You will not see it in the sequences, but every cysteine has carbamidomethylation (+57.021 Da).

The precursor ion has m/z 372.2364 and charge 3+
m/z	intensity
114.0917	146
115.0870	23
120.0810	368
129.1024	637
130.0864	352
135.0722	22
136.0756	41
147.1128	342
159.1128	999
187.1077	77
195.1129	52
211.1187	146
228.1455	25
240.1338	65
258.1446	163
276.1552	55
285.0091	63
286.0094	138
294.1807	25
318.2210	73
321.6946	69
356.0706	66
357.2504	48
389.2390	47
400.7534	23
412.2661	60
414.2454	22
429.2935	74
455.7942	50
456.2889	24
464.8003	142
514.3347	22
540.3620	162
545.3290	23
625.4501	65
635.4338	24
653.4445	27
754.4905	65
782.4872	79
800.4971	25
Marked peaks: 159.1128 (a2) | 129.1024 (y1-H2O) | 130.0864 (y1-NH3) | 147.1128 (y1) | 258.1446 (b3) | 464.8003 (y8^2) | 187.1077 (b2) | 240.1338 (b3-H2O) | 412.2661 (ARIA internal) | 276.1552 (y2) | 455.7942 (y8-H2O^2) | 389.2390 (y3) | 228.1455 (AR internal) | 456.2889 (y8-NH3^2) | 414.2454 (b4) | 514.3347 (y9^2)
Suggested sequence: SVARIAKLEK (99%)
Formula: C49H91N15O14
Calculated mass: 1113.6870 Da
Share of listed intensity explained: 62%
Cleavages seen: 7 of 9
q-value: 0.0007
Species: Mus musculus
Measured neutral mass: 1113.687 Da
Order not fixed by the main ion series: I5-K7

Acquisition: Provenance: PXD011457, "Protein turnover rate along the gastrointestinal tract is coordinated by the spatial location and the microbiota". This sample is of Mus musculus origin. Epithelial cells were lysed in boiling SDS buffer, digested with LysC by FASP and fractionated by SAX into pH fractions. Mucus samples were prepared by FASP with guanidinium chloride. Analysis was by nanoLC-MS/MS on a Q Exactive. Conditions of this sample: fraction: SAX fraction pH 11. These are HCD spectra.